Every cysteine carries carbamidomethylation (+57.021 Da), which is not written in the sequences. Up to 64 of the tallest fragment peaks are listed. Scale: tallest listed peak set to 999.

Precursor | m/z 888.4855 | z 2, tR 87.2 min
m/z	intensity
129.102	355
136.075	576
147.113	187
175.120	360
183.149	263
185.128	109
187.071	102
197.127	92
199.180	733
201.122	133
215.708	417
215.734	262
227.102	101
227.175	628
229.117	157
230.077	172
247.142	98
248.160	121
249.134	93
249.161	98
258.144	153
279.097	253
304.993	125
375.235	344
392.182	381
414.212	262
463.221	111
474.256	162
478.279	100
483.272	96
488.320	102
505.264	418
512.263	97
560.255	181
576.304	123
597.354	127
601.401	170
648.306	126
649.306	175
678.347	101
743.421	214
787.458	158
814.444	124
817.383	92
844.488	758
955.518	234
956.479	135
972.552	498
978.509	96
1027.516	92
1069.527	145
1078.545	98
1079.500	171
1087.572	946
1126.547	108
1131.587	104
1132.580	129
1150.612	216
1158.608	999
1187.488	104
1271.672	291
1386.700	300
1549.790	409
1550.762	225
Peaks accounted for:
y1	175.12
y3	375.24
y4	488.32
y5	601.40
y7	787.46
y8	844.49
y9	972.55
y10	1087.57
y11	1158.61
y12	1271.67
y13	1386.70
y14	1549.79
b2	227.18
b4	505.26
y9-NH3	955.52
a2	199.18
int(LA)	185.13
int(AD)	187.07
int(LS)	201.12
int(DL)	229.12
int(YD)	279.10
int(IYD)	392.18
int(YDLA)	463.22
Y immonium	136.08
Putative peptide: LIYDLADQGGELLSLR
How sure: very high, 99%
PTMs: none
Chemical formula: C79H130N20O26
Calculated monoisotopic mass: 1774.9465 Da
Error: +5.6 ppm

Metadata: The peptides come from proteins digested with trypsin. How were the spectra acquired? On Q Exactive HF-X, using HCD.